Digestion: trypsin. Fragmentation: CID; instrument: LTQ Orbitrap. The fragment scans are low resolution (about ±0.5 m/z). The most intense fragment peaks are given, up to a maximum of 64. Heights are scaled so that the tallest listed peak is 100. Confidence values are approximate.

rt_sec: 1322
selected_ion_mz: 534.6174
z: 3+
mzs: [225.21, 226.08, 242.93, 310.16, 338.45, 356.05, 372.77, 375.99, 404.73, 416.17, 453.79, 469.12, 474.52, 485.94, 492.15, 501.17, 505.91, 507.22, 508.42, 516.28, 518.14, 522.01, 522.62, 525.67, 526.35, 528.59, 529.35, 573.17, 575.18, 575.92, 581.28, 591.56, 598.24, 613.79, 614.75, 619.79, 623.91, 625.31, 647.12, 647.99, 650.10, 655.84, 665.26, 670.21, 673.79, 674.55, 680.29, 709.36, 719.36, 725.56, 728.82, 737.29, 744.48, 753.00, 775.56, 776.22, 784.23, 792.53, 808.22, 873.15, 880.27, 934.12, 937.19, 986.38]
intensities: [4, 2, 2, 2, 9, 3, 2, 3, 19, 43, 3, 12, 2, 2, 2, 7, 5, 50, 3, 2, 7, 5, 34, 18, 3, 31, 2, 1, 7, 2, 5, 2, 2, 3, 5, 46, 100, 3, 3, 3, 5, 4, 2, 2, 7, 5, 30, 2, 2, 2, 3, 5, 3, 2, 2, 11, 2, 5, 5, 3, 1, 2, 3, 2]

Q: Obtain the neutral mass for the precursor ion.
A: In daltons, 1600.830, from (m/z − 1.00728) × 3.

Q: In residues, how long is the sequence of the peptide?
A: The peptide has 14 residues.

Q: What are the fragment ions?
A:
mz,ion
356.05,b3
404.73,y7^2+
416.17,y11^3+
469.12,y8^2+
522.01,y4
525.67,y9^2+
528.59,precursor-H2O^3+
575.18,y10^2+
623.91,y11^2+
650.10,y5
680.29,y12^2+
737.29,y13^2+
776.22,b7-H2O
808.22,y7
937.19,y8

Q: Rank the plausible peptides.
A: QNLPVLEGTKEM(ox)AR, probability 0.99

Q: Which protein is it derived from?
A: Transketolase (C8U37_12017, A0A2T5ID67), residues 521 to 534.